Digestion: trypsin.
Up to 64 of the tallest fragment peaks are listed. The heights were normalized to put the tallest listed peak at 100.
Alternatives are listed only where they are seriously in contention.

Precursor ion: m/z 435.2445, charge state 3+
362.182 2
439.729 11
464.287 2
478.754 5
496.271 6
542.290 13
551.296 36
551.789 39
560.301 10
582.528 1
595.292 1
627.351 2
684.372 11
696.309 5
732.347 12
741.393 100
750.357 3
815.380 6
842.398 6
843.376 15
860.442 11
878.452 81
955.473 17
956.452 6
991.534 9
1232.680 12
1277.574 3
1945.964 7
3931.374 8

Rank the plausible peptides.
ALQLHGGYGFIK (99%)

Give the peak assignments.
y4 at 464.287 | y5 at 627.351 | y6 at 684.372 | y7 at 741.393 | y8 at 878.452 | y8^2 at 439.729 | y9 at 991.534 | y9^2 at 496.271 | y10^2 at 560.301 | y11 at 1232.680 | y10-17^2 at 551.789